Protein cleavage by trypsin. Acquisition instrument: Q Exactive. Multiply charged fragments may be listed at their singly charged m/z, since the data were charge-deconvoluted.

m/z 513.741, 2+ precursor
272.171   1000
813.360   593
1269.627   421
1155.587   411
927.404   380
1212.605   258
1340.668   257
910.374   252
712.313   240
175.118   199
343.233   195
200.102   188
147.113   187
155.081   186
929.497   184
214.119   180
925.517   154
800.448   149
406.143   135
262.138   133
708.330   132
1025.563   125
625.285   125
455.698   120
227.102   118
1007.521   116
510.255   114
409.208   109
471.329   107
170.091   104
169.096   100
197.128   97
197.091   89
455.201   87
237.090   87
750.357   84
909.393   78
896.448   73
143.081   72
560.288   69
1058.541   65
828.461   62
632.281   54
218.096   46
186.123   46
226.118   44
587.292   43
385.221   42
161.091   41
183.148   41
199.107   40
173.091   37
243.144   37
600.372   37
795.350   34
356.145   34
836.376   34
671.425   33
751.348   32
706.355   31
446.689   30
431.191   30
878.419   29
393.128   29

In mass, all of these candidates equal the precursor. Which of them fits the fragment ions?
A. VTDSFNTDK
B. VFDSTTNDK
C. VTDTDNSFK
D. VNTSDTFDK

Option D. Matched b and y ions by option: 3 for A, 3 for B, 2 for C and 9 for D.

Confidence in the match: confident
Peak assignments: 147.113: y1, 186.123: a2, 197.091: b2-NH3, 214.119: b2, 262.138: y2, 409.208: y3, 455.201: y8-H2O^2, 510.255: y4, 625.285: y5, 712.313: y6, 795.350: y7-H2O, 813.360: y7, 909.393: y8-H2O, 910.374: y8-NH3, 927.404: y8